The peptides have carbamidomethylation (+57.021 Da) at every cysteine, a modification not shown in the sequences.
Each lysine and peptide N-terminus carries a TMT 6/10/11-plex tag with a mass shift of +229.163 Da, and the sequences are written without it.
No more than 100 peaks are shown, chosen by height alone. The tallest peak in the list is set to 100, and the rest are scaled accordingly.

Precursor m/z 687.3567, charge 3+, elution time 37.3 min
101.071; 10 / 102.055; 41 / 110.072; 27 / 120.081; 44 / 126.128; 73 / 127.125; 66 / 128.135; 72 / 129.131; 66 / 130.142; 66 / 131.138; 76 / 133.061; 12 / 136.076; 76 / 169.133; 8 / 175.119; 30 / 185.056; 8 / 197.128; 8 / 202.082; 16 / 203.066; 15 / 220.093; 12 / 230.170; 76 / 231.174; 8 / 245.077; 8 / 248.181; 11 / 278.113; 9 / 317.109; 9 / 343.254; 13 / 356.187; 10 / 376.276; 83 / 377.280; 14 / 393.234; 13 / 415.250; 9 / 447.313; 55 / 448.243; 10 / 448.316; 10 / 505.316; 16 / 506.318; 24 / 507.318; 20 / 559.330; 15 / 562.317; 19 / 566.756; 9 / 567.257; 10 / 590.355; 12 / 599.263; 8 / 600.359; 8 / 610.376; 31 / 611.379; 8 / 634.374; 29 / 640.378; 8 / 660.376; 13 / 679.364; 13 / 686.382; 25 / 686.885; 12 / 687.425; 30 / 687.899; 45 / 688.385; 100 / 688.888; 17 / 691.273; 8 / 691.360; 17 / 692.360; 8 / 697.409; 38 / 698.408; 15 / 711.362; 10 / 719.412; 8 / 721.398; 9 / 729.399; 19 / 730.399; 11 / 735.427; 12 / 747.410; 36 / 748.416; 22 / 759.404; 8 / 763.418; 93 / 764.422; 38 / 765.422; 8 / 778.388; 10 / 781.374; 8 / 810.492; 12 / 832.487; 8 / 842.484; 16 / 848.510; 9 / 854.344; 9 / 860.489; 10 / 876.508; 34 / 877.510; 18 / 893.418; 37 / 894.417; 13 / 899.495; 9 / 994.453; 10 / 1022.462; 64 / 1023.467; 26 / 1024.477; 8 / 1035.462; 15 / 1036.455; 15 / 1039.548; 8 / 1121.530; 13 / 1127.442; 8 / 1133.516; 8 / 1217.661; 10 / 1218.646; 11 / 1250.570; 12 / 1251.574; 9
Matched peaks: 376.276 -> y1 +K; 447.313 -> y2 +A; 610.376 -> y3 +Y; 697.409 -> y4 +S; 810.492 -> y5 +L; 415.250 -> b2 +AN; 562.317 -> b3 +F; 691.360 -> b4 +E; 778.388 -> b5 +S; 893.418 -> b6 +D; 1022.462 -> b7 +E; 1121.530 -> b8 +V; 1250.570 -> b9 +E; 102.055 -> immonium E; 120.081 -> immonium F; 136.076 -> immonium Y; 230.170 -> tag ion; 126.128 -> reporter ion; 127.125 -> reporter ion; 128.135 -> reporter ion; 129.131 -> reporter ion; 130.142 -> reporter ion; 131.138 -> reporter ion; 231.174 -> tag ion M+1; 377.280 -> y1 M+1; 448.316 -> y2 M+1; 611.379 -> y3 M+1; 692.360 -> b4 M+1; 698.408 -> y4 M+1; 894.417 -> b6 M+1; 1023.467 -> b7 M+1; 1024.477 -> b7 M+2; 1251.574 -> b9 M+1
Suggested sequence: ANFESDEVELSYAK
Probability correct: 0.99
Runners-up: -
Modifications: only the fixed ones
Calculated mass: 2059.0515 Da
Bonds covered: 12 of 13
Neutral mass: 2059.048 Da

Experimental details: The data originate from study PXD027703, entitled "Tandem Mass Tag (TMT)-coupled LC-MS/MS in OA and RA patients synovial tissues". Sample source (organism): Homo sapiens. Recorded for this sample: run type: fraction series; material: synovial tissue; mixed groups: rheumatoid arthritis pools and osteoarthritis pools; extract: high pH reversed-phase peptide fraction. Proteolytic enzyme: trypsin. Acquired on Q Exactive with HCD.